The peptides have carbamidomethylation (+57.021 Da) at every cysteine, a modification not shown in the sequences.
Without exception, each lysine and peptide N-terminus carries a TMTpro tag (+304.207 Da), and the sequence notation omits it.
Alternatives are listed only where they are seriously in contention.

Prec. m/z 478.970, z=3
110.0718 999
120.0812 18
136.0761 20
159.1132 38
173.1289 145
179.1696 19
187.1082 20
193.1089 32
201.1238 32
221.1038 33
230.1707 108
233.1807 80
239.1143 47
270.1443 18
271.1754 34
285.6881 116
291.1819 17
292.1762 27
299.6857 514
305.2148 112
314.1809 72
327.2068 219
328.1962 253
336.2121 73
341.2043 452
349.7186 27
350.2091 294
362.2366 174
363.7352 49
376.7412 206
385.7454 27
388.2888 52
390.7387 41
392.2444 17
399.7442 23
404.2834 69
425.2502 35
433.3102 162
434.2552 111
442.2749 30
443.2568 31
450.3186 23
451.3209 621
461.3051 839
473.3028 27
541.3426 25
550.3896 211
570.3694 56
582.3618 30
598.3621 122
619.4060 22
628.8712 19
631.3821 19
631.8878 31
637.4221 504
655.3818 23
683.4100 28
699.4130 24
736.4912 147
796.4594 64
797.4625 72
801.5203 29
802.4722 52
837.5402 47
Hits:
1. GVHTVSVK, confident, 99%
Modified residues: only the fixed ones
Formula: C52[13C]14H113N13[15N]4O17
Matched intensity: 74%
Backbone bonds with an ion: 7 of 7
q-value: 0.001
Precursor neutral mass: 1433.888 Da
Stretches of unproven order: none
Marked peaks: 110.0718 is immonium H | 159.1132 is internal VS-CO | 173.1289 is internal TV-CO | 187.1082 is internal VS | 201.1238 is internal TV | 221.1038 is internal HT-H2O | 239.1143 is internal HT | 299.6857 is b3++ | 305.2148 is tag ion | 341.2043 is b4-H2O++ | 350.2091 is b4++ | 362.2366 is b1 | 390.7387 is b5-H2O++ | 399.7442 is b5++ | 433.3102 is a2 | 434.2552 is b6-H2O++ | 443.2568 is b6++ | 451.3209 is y1 | 461.3051 is b2 | 550.3896 is y2 | 570.3694 is a3 | 598.3621 is b3 | 619.4060 is y3-H2O | 637.4221 is y3 | 699.4130 is b4 | 736.4912 is y4 | 837.5402 is y5

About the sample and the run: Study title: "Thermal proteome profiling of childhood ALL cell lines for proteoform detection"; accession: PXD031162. Source organism: Homo sapiens. Conditions of this sample: material: cells; health: childhood B cell precursor acute lymphoblastic leukemia; extract: soluble protein after heat treatment; fraction: 57. The sample was digested using trypsin. Acquired on Q Exactive HF with HCD.